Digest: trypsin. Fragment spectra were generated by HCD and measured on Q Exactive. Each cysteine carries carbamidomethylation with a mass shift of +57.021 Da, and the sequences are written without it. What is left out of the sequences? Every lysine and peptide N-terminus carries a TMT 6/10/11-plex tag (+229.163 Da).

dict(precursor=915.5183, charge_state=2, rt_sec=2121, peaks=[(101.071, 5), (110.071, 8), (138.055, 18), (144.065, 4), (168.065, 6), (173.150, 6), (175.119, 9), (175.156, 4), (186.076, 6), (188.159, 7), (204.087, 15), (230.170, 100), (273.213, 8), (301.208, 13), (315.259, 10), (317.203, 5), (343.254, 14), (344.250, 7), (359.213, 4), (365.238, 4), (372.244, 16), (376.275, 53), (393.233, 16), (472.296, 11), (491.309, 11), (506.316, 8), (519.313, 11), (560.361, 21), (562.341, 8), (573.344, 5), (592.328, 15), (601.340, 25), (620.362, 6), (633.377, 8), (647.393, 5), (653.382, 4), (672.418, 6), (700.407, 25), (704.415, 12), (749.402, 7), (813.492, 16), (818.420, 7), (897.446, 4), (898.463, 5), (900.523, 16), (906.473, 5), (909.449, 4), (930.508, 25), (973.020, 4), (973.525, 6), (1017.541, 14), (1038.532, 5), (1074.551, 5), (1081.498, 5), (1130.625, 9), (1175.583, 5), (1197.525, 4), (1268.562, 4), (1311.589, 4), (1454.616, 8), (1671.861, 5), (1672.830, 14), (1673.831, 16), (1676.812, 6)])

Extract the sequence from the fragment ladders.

Precursor m/z 915.5183 at 2+ works out to 1829.022 Da neutral mass.

y ladder, read from the C-terminal end, beginning with water plus a proton (19.018):
y1 376.275: +357.257 = K(+229.16)
y3 560.361: +184.086 = maybe P + S; order not shown
y4 647.393: +87.032 = S
y5 704.415: +57.022 = G
y7 930.508: +226.093 = maybe E + P; order not shown
y8 1017.541: +87.033 = S
y9 1130.625: +113.084 = L/I
Difference between MH+ and the last y ion: 699.40 = residues left unassigned

b ladder (N-terminus first), start = proton (1.007):
b1 343.254: +342.247 = L/I with the terminal +229.16
b2 472.296: +129.042 = E
b3 601.340: +129.044 = E
b4 700.407: +99.067 = V
b5 813.492: +113.085 = L/I
b6 900.523: +87.031 = S

Together the steps give LEEVLS<226.093>GS<184.086>K, with each open stretch written as its mass. Leu and Ile weigh the same, so both are written L.

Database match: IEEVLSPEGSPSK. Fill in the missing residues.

PE accounts for the 226.093 gap (calc. 226.095).
PS accounts for the 184.086 gap (calc. 184.085).
Peptide mass: 1829.019 Da (calculated).

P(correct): 0.99
Ions assigned: 230.17 cleaved tag | 376.28 y1 | 700.41 b4 | 601.34 b3 | 930.51 y7 | 560.36 y3 | 900.52 b6 | 813.49 b5 | 343.25 b1 | 1017.54 y8 | 704.42 y5 | 472.30 b2 | 315.26 a1 | 1130.63 y9 | 573.34 a3 | 647.39 y4